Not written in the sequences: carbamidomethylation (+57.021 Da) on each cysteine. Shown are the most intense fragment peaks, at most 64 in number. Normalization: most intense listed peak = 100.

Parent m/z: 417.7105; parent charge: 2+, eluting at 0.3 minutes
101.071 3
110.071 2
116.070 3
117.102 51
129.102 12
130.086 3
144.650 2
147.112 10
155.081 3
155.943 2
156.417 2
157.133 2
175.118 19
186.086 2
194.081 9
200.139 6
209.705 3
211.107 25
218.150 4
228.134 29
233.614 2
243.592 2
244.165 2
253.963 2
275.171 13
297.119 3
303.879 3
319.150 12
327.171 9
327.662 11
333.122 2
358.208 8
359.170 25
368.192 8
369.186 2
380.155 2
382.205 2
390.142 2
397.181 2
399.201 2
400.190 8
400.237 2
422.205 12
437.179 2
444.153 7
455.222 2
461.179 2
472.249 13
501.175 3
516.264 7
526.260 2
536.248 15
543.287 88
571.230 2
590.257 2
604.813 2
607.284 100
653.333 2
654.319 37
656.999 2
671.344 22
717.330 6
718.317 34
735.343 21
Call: VQANM(ox)GAK
Reliability: 99%
Formula: C33H59N11O12S
Precursor mass error: -0.1 ppm
Share of listed intensity explained: 61%
Bonds covered: 7 of 7
Protein match: Methylmalonate-semialdehyde/malonate-semialdehyde dehydrogenase [acylating], mitochondrial (ALDH6A1, Q02252)
Protein positions: 280-287
Species: Homo sapiens
Measured neutral mass: 833.406 Da
Fragment annotation:
101.071 3 Imm-Q
110.071 2 unassigned
116.070 3 unassigned
117.102 51 unassigned
129.102 12 y1-H2O
130.086 3 y1-NH3
144.650 2 unassigned
147.112 10 y1
155.081 3 unassigned
155.943 2 unassigned
156.417 2 unassigned
157.133 2 unassigned
175.118 19 unassigned
186.086 2 unassigned
194.081 9 unassigned
200.139 6 a2
209.705 3 unassigned
211.107 25 b2-NH3
218.150 4 y2
228.134 29 b2
233.614 2 unassigned
243.592 2 unassigned
244.165 2 unassigned
253.963 2 unassigned
275.171 13 y3
297.119 3 unassigned
303.879 3 unassigned
319.150 12 unassigned
327.171 9 unassigned
327.662 11 unassigned
333.122 2 internal-ANM(ox)
358.208 8 y4-CH4SO
359.170 25 unassigned
368.192 8 unassigned
369.186 2 unassigned
380.155 2 unassigned
382.205 2 unassigned
390.142 2 internal-ANM(ox)G
397.181 2 unassigned
399.201 2 unassigned
400.190 8 unassigned
400.237 2 unassigned
422.205 12 y4
437.179 2 unassigned
444.153 7 unassigned
455.222 2 unassigned
461.179 2 internal-QANM(ox)
472.249 13 y5-CH4SO
501.175 3 unassigned
516.264 7 unassigned
526.260 2 unassigned
536.248 15 y5
543.287 88 y6-CH4SO
571.230 2 unassigned
590.257 2 y6-NH3
604.813 2 unassigned
607.284 100 y6
653.333 2 unassigned
654.319 37 unassigned
656.999 2 unassigned
671.344 22 y7-CH4SO
717.330 6 unassigned
718.317 34 y7-NH3
735.343 21 y7

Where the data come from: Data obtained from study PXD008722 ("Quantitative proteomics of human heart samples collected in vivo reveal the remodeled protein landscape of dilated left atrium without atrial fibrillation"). The material is from Homo sapiens. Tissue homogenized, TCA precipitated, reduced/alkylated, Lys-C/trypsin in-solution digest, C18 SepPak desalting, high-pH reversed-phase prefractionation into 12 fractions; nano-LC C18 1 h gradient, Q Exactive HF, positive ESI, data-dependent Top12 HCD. Recorded for this sample: material: right atrium biopsy; clinical group: mitral valve regurgitation; fraction: 12. The digestion used trypsin. For these spectra the fragmentation method was HCD.